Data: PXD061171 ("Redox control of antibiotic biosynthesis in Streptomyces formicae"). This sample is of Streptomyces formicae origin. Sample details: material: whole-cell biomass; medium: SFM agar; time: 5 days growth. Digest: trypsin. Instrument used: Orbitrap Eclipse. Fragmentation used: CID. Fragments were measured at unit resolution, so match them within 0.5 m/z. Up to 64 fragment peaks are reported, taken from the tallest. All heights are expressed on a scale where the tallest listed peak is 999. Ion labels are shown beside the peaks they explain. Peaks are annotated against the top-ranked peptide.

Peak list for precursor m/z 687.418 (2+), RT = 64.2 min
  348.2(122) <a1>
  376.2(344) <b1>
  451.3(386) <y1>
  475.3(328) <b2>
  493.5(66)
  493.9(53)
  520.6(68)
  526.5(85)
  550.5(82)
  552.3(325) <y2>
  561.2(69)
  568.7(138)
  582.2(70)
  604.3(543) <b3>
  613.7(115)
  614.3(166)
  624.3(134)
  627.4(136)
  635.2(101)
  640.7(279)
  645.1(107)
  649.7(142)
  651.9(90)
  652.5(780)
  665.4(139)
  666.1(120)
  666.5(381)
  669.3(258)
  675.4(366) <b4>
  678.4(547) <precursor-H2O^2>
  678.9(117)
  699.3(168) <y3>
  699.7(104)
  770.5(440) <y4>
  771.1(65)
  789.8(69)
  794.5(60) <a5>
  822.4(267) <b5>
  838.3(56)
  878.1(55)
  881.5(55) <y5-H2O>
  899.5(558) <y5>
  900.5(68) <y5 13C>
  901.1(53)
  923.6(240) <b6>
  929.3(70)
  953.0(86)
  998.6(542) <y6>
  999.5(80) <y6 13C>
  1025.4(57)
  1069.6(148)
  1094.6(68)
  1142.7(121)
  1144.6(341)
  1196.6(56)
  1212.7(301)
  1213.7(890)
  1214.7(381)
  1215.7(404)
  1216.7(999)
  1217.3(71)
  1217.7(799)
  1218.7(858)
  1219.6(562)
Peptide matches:
  (+304.21)-AVEAFTK(+304.21), probability 99%
Elemental formula: C51[13C]14H106N10[15N]4O17; Bonds covered: 6 of 6; Protein match: DNA 3'-5' helicase (KY5_6030c, A0A291QHL9); Measured neutral mass: 1372.821 Da